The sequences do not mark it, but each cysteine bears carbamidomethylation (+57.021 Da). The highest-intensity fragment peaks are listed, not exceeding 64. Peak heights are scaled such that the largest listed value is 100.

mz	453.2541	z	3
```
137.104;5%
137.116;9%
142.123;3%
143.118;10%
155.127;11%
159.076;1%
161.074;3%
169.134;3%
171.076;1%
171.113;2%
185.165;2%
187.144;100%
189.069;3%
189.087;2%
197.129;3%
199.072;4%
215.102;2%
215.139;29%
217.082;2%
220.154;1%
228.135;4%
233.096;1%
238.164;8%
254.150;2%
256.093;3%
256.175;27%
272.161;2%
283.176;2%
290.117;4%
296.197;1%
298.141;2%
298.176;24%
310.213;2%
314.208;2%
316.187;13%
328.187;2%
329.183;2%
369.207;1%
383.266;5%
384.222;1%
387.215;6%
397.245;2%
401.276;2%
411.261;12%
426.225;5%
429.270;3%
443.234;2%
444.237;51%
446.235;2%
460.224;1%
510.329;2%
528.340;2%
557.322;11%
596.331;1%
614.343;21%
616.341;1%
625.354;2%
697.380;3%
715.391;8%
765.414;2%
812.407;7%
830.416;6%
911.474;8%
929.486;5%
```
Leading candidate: TLTIVDTGIGMTK(+8) (possible); TLTLVDTGIGMTK(+8) (possible)
Mass alone cannot separate the I and L versions.
Precursor neutral mass: 1356.740 Da
Assignments, taking the likeliest candidate:
- 187.144: a2
- 444.237: y4
- 215.139: b2
- 256.175: y2
- 298.176: b3-H2O
- 614.343: y6
- 316.187: b3
- 411.261: b4-H2O
- 155.127: y1
- 557.322: y5
- 143.118: internal GI-CO
- 137.116: y1-H2O
- 911.474: y9-H2O
- 715.391: y7
- 238.164: y2-H2O
- 812.407: y8-H2O
- 387.215: y3
- 830.416: y8
- 929.486: y9
- 426.225: y4-H2O
- 228.135: internal GIG
- 290.117: internal GMT
- 199.072: internal DT-H2O
- 161.074: internal GM-CO
- 429.270: b4
- 197.129: b2-H2O
- 189.069: internal GM
- 697.380: y7-H2O
- 510.329: b5-H2O
- 189.087: internal DT-CO
- 272.161: internal TGI
- 314.208: internal TIV
- 215.102: internal VD
- 171.113: internal GI
- 254.150: internal TGI-H2O
- 217.082: internal DT
- 528.340: b5
- 328.187: internal IVD
- 401.276: a4
- 625.354: b6-H2O
- 329.183: internal TGIG
- 159.076: internal TG
- 369.207: y3-H2O
- 296.197: internal TIV-H2O
- 596.331: y6-H2O
- 233.096: internal MT

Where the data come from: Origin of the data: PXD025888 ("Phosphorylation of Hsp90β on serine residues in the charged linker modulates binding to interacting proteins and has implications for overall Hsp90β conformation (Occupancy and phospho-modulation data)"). Organism of origin: Homo sapiens. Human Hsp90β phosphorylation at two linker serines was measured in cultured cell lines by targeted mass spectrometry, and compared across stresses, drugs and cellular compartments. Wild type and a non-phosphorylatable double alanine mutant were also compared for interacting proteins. Measured on Orbitrap Fusion.